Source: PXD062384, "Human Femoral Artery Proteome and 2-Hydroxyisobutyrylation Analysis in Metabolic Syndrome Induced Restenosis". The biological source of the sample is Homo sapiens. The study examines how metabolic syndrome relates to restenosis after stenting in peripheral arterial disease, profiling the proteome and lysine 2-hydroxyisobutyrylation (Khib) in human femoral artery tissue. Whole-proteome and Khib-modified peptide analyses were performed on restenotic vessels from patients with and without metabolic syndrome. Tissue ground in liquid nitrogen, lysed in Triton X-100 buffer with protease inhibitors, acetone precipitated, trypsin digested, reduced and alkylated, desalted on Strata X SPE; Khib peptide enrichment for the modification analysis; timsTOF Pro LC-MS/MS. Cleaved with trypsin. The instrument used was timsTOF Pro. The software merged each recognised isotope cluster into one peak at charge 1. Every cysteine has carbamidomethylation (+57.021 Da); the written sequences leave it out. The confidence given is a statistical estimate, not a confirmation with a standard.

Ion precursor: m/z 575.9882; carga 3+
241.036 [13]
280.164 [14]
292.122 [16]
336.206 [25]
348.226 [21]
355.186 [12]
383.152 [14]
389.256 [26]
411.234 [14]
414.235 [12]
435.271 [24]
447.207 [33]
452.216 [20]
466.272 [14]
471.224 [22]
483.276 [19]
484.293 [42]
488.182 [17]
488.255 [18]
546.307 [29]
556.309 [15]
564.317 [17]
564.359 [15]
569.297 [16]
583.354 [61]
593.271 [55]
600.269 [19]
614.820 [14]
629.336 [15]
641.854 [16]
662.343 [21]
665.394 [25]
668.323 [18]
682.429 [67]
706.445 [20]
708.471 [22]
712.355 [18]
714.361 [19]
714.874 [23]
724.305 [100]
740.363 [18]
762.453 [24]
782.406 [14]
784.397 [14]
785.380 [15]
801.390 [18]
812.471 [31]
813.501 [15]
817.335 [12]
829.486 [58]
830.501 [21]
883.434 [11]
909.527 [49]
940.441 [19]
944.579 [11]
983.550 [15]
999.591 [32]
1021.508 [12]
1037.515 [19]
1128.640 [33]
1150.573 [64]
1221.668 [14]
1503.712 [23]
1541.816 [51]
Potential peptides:
1. IALGNEEGLFVVHVTK	99%
Molecular formula: C79H128N20O23
Mass error: -1.9 ppm
Matched intensity: 32%
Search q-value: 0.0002
Protein's organism: Homo sapiens
Observed mass: 1724.943 Da
Peak labels:
241.036 [13] (n/a)
280.164 [14] (n/a)
292.122 [16] (n/a)
336.206 [25] (n/a)
348.226 [21] (n/a)
355.186 [12] (n/a)
383.152 [14] (n/a)
389.256 [26] (n/a)
411.234 [14] (n/a)
414.235 [12] (n/a)
435.271 [24] (internal VVHV)
447.207 [33] (n/a)
452.216 [20] (n/a)
466.272 [14] (y4-H2O)
471.224 [22] (n/a)
483.276 [19] (n/a)
484.293 [42] (y4)
488.182 [17] (n/a)
488.255 [18] (n/a)
546.307 [29] (n/a)
556.309 [15] (y10-NH3²⁺)
564.317 [17] (n/a)
564.359 [15] (n/a)
569.297 [16] (n/a)
583.354 [61] (y5)
593.271 [55] (n/a)
600.269 [19] (n/a)
614.820 [14] (n/a)
629.336 [15] (y11²⁺)
641.854 [16] (n/a)
662.343 [21] (n/a)
665.394 [25] (y6-NH3)
668.323 [18] (n/a)
682.429 [67] (y6)
706.445 [20] (n/a)
708.471 [22] (n/a)
712.355 [18] (n/a)
714.361 [19] (n/a)
714.874 [23] (y13²⁺)
724.305 [100] (n/a)
740.363 [18] (n/a)
762.453 [24] (n/a)
782.406 [14] (n/a)
784.397 [14] (b8)
785.380 [15] (n/a)
801.390 [18] (n/a)
812.471 [31] (y7-NH3)
813.501 [15] (n/a)
817.335 [12] (n/a)
829.486 [58] (y7)
830.501 [21] (n/a)
883.434 [11] (n/a)
909.527 [49] (n/a)
940.441 [19] (n/a)
944.579 [11] (n/a)
983.550 [15] (n/a)
999.591 [32] (y9)
1021.508 [12] (n/a)
1037.515 [19] (n/a)
1128.640 [33] (y10)
1150.573 [64] (n/a)
1221.668 [14] (n/a)
1503.712 [23] (n/a)
1541.816 [51] (y14)